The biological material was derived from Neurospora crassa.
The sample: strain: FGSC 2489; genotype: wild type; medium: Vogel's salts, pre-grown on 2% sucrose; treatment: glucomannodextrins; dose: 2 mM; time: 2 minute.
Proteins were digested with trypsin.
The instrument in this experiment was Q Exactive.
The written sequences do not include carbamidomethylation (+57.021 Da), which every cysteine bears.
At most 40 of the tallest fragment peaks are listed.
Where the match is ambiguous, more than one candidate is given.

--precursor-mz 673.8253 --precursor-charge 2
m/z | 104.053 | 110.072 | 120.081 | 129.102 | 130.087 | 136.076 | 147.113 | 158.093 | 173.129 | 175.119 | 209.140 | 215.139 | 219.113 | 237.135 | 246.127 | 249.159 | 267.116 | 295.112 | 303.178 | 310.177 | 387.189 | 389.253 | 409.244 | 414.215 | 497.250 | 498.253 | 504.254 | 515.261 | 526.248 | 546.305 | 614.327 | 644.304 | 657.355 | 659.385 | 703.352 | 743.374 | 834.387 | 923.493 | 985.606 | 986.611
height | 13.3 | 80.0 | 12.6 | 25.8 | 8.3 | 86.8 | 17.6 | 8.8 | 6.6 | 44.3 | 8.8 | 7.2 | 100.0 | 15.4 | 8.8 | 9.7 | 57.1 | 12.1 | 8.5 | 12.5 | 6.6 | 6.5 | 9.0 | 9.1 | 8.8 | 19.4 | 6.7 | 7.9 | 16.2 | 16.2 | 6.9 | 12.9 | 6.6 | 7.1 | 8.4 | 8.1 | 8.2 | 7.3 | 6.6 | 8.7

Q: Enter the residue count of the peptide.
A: Its length is 10 residues.

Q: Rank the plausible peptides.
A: YMETYLHVYK
Confidence: 0.99

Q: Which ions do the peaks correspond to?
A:
y1 147.113
y2 310.177
y3 409.244
y4 546.305
y5 659.385
y7 923.493
b2 295.112
y1-H2O 129.102
y1-NH3 130.087
a2 267.116
int(HV-CO) 209.140
int(HV) 237.135
int(YLH) 414.215
int(TYLH) 515.261
imm. M 104.053
imm. H 110.072
imm. Y 136.076

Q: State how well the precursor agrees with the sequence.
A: m/z calculated: 673.8261. Resulting error: -1.2 ppm.

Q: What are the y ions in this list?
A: y1, y2, y3, y4, y5 and y7.